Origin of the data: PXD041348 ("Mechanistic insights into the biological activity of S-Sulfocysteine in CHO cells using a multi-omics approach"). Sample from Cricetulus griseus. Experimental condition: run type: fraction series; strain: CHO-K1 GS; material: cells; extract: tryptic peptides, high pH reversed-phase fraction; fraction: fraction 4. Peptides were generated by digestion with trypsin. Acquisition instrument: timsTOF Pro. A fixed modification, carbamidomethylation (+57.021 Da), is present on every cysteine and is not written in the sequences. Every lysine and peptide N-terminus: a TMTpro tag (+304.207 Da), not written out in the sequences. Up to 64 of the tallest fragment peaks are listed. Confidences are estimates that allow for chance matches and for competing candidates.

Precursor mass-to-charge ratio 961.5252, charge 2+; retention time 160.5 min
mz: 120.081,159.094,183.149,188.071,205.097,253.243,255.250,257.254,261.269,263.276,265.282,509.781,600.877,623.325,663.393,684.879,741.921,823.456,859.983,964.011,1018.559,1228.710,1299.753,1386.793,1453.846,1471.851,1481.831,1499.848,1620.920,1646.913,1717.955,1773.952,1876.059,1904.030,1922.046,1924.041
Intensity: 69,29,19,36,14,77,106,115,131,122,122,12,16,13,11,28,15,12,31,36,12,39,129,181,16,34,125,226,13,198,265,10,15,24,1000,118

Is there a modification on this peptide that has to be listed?
No, nothing to report.

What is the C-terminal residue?
Tryptophan, i.e. W.

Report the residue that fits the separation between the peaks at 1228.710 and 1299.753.
The peaks are 71.043 apart, matching alanine (A) with residue mass 71.037.

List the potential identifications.
GRPTSTNPIASIFAW
Match confidence: 99%
Other contenders: none found

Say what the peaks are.
  205.097 y1
  623.325 y5
  1018.559 b7
  509.781 b7(2+)
  1228.710 b9
  1299.753 b10
  1386.793 b11
  1499.848 b12
  1646.913 b13
  1717.955 b14
  684.879 b11-H2O(2+)
  1481.831 b12-H2O
  741.921 b12-NH3(2+)
  1471.851 a12
  1922.046 parent
  120.081 imm. F
  159.094 imm. W